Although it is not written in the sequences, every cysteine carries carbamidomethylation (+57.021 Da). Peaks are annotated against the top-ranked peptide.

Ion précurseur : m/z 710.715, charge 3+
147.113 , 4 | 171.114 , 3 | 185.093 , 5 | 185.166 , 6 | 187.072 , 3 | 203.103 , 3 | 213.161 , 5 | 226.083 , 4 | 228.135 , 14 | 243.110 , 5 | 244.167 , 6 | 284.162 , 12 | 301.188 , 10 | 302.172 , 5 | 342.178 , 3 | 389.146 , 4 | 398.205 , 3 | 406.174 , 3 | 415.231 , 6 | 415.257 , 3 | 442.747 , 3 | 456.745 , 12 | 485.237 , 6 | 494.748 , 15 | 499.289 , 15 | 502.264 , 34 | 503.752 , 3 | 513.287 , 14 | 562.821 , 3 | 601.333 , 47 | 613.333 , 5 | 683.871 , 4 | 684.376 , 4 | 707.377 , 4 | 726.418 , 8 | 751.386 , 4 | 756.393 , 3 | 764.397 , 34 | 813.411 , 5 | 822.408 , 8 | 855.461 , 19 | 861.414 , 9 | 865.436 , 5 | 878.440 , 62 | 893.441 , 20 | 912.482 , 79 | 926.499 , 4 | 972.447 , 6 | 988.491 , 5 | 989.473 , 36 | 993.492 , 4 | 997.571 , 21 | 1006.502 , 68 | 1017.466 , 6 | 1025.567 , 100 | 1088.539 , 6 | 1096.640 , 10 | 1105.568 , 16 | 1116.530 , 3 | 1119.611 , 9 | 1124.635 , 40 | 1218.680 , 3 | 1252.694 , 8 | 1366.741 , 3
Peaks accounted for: 1025.567 is b9 | 912.482 is b8 | 1006.502 is y9 | 878.440 is y8 | 601.333 is y6 | 1124.635 is b10 | 989.473 is y9-NH3 | 502.264 is y5 | 764.397 is y7 | 997.571 is a9 | 855.461 is b7 | 1105.568 is y10 | 494.748 is y9-H2O^2 | 228.135 is internal VQ | 513.287 is b9^2 | 284.162 is y3-NH3 | 456.745 is b8^2 | 1096.640 is a10 | 301.188 is y3 | 861.414 is y8-NH3 | 726.418 is b6 | 1252.694 is b11 | 185.166 is a2 | 415.231 is y4 | 1088.539 is y10-NH3 | 244.167 is y2 | 485.237 is y5-NH3 | 243.110 is internal QN | 613.333 is b5 | 988.491 is y9-H2O | 213.161 is b2 | 683.871 is b12^2 | 684.376 is b12^2+i | 147.113 is y1 | 342.178 is internal VQN | 1366.741 is b12 | 171.114 is internal GL | 756.393 is b13-H2O^2 | 503.752 is y9^2 | 562.821 is b10^2 | 187.072 is internal EG | 406.174 is internal QNY | 398.205 is y4-NH3
Match: VLRDELEGLVQNYVSNGPK (99%)
Modifications: none
Cleavages seen: 15 of 18
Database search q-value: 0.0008
Precursor neutral mass: 2129.123 Da

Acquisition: The digesting enzyme was trypsin. The measurements used Q Exactive as the mass spectrometer and HCD for fragmentation.